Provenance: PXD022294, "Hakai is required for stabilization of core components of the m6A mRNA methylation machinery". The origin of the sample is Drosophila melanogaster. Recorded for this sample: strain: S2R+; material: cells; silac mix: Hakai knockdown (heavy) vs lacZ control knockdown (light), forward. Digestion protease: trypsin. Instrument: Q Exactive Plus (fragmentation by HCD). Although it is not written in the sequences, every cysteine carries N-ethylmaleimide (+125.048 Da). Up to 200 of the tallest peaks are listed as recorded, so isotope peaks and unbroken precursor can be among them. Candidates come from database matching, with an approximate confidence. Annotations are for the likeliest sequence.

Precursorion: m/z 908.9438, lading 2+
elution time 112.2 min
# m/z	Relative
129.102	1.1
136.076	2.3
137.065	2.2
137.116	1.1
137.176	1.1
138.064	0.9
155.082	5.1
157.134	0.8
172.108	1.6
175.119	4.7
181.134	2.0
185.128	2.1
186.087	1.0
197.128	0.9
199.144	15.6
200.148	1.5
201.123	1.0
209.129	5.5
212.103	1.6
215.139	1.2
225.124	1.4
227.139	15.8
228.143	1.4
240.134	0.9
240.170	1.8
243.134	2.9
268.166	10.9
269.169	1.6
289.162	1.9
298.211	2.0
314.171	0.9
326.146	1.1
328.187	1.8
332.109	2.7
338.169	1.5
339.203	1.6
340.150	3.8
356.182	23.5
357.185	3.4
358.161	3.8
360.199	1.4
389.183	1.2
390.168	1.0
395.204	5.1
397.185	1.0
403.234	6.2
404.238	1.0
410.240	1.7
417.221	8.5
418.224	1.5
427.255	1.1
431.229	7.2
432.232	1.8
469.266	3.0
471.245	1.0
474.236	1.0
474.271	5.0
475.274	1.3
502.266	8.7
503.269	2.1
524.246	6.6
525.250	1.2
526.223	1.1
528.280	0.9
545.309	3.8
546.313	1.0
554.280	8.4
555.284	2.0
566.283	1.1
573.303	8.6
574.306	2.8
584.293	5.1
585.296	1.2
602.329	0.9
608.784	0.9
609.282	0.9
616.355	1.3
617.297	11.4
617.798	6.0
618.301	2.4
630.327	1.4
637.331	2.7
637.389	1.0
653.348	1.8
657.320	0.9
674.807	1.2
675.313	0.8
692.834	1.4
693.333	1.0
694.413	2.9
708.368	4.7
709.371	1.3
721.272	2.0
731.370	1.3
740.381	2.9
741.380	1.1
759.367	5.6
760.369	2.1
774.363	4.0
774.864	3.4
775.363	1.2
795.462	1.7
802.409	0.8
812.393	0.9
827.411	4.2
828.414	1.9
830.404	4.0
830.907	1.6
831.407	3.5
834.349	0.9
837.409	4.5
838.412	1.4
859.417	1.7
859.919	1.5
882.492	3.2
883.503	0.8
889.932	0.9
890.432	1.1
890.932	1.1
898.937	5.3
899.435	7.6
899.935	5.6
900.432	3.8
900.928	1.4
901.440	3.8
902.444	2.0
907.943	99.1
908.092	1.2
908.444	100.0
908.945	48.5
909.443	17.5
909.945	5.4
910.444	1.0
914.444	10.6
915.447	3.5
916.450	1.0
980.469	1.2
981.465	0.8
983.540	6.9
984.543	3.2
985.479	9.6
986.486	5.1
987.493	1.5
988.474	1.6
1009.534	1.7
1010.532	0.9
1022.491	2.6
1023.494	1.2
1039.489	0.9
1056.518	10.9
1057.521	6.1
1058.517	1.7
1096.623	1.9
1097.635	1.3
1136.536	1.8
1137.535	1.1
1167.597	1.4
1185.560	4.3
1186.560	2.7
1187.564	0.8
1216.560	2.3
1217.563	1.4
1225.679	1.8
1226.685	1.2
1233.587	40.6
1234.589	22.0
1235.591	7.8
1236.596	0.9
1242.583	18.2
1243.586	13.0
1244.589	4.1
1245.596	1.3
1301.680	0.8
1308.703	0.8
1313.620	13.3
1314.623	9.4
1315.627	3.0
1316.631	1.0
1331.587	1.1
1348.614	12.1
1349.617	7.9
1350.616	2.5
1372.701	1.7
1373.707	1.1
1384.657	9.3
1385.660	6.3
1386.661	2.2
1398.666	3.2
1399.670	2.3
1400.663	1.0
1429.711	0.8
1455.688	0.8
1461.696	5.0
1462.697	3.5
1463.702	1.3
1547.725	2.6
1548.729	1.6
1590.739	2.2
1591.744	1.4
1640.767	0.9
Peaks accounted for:
ion	m/z
p++	908.945
y11	1233.587
b3	356.182
y11 13C	1234.589
p++ 13C	909.443
b2	227.139
a2	199.144
y12	1348.614
y11++	617.297
y12 13C	1349.617
y11 13C2	1235.591
y4	524.246
y11++ 13C	617.798
b2-H2O	209.129
p++ 13C2	909.945
b5	584.293
y3	395.204
y13	1461.696
y1	175.119
y6	708.368
y7	837.409
internal-ELD-H2O	340.150
internal-ELD	358.161
y13 13C	1462.697
b3 13C	357.185
b4	469.266
internal-LE	243.134
y5	637.331
y9	1022.491
y12 13C2	1350.616
y11++ 13C2	618.301
y11-NH3	1216.560
immonium Y	136.076
y14	1590.739
internal-AI	185.128
a3	328.187
y10	1136.536
internal-PN	212.103
a2 13C	200.148
b3-H2O	338.169
y14 13C	1591.744
y7 13C	838.412
b2 13C	228.143
internal-LE-H2O	225.124
y11-NH3 13C	1217.563
y13 13C2	1463.702
y6 13C	709.371
b5 13C	585.296
y4 13C	525.250
y12++	674.807
internal-LE-CO	215.139
y9 13C	1023.494
b9	980.469
y10 13C	1137.535
internal-PNN	326.146
y8-H2O	890.432
b5-H2O	566.283
y12-NH3	1331.587
internal-PNNAE	526.223
internal-PNNA	397.185
internal-LELD	471.245
internal-NA	186.087
p++ 13C3	910.444
y11-NH3++	608.784
y11-NH3++ 13C	609.282
y11 13C3	1236.596
internal-EAI	314.171
b9 13C	981.465
internal-AI-CO	157.134
y12++ 13C	675.313
Candidate: (+42.01)-ALELDPNNAEAIEGYR
Assignment confidence: favoured, 75%
Neutral mass: 1815.873 Da